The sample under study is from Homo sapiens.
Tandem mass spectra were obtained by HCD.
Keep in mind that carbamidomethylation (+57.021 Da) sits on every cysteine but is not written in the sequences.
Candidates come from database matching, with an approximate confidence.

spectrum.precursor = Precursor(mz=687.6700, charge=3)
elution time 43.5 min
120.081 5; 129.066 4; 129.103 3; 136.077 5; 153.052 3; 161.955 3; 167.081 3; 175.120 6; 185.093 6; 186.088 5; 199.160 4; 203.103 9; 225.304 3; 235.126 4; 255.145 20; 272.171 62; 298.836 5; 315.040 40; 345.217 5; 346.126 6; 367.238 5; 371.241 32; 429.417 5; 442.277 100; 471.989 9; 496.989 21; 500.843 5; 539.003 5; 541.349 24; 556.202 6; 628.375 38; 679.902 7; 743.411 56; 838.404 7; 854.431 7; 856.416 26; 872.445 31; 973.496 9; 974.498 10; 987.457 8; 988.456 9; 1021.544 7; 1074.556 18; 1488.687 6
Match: GAGSDGQLGLMTTEDSVAVPR - secure
Error: +1.8 ppm
Explained intensity: 76%
Cleavages seen: 13 of 20
Organism: Homo sapiens
Measured neutral mass: 2059.988 Da
Assignments:
120.081 5 [none]; 129.066 4 [b2]; 129.103 3 [none]; 136.077 5 [none]; 153.052 3 [none]; 161.955 3 [none]; 167.081 3 [none]; 175.120 6 [y1]; 185.093 6 [TT-18 internal]; 186.088 5 [b3]; 199.160 4 [none]; 203.103 9 [TT internal]; 225.304 3 [none]; 235.126 4 [none]; 255.145 20 [y2-17]; 272.171 62 [y2]; 298.836 5 [none]; 315.040 40 [none]; 345.217 5 [none]; 346.126 6 [TED internal]; 367.238 5 [none]; 371.241 32 [y3]; 429.417 5 [none]; 442.277 100 [y4]; 471.989 9 [none]; 496.989 21 [none]; 500.843 5 [none]; 539.003 5 [none]; 541.349 24 [y5]; 556.202 6 [b7-17]; 628.375 38 [y6]; 679.902 7 [none]; 743.411 56 [y7]; 838.404 7 [b10-18]; 854.431 7 [y8-18]; 856.416 26 [b10]; 872.445 31 [y8]; 973.496 9 [y9]; 974.498 10 [y9 isotope]; 987.457 8 [b11]; 988.456 9 [b11 isotope]; 1021.544 7 [none]; 1074.556 18 [y10]; 1488.687 6 [none]